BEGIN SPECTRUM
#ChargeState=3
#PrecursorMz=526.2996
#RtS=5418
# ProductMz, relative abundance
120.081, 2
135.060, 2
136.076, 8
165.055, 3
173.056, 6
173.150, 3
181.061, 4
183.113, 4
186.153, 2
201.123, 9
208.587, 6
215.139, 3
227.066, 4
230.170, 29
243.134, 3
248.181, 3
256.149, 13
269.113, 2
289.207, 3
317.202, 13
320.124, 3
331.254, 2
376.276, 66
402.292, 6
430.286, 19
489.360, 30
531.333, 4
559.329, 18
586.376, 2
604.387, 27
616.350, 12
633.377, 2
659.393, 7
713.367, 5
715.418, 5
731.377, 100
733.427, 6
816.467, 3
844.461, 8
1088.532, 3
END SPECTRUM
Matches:
1. [TMT6plex]-SLEGDLEDLK[TMT6plex] (confidence 99%)
PTMs: a TMT 6/10/11-plex tag on the N-terminus and a TMT 6/10/11-plex tag on K10 | Theoretical neutral mass: 1575.8761 Da | Error: +0.5 ppm | Intensity explained: 82% | Species: Homo sapiens | Stretches of unproven order: none
Peak assignments: 173.056 internal GD, 215.139 internal LE-CO, 230.170 intact tag, 243.134 internal LE, 289.207 a1, 317.202 b1, 376.276 y1, 402.292 a2, 430.286 b2, 489.360 y2, 531.333 a3, 559.329 b3, 586.376 y3-H2O, 604.387 y3, 616.350 b4, 713.367 b5-H2O, 715.418 y4-H2O, 731.377 b5, 733.427 y4, 816.467 a6, 844.461 b6, 1088.532 b8

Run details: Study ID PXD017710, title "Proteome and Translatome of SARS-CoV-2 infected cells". The sample under study is from Homo sapiens. The peptides come from proteins digested with trypsin. Spectra were recorded on Q Exactive HF using HCD fragmentation.